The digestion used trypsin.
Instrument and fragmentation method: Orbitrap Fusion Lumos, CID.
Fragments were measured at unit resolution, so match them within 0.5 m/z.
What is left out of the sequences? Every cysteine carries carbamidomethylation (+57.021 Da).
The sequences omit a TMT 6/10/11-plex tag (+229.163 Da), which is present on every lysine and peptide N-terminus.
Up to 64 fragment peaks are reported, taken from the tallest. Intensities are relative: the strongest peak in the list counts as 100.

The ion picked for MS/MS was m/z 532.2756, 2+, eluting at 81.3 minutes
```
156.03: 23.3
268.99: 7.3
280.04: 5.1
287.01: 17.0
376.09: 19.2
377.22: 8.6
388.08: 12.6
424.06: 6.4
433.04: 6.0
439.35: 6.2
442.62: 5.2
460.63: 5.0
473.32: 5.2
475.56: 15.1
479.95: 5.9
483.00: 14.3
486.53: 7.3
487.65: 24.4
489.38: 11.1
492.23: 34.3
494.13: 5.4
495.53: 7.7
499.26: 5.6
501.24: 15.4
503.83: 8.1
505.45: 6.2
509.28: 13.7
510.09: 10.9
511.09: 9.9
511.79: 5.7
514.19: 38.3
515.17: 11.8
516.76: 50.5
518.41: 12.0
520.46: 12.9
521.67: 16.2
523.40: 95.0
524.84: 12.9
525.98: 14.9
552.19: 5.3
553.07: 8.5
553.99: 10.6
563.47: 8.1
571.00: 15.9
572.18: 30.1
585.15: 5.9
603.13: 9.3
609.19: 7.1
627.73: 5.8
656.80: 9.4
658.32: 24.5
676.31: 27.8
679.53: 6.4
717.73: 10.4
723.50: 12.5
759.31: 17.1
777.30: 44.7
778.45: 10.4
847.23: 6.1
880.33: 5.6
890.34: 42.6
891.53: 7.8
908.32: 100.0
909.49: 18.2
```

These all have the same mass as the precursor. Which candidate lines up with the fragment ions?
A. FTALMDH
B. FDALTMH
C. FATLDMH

B - FDALTMH. Matched b and y ions per candidate: 4 for A, 11 for B and 6 for C.

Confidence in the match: near certain, 99%
Fragment matches: b6 at 908.32; prec-H2O++ at 523.40; b5 at 777.30; b6-H2O at 890.34; b2 at 492.23; y5 at 572.18; b4 at 676.31; b4-H2O at 658.32; y1 at 156.03; b6 13C at 909.49; b5-H2O at 759.31; y2 at 287.01; y4 at 501.24; y3 at 388.08; b5 13C at 778.45; b6-H2O 13C at 891.53; y2-H2O at 268.99; a6 at 880.33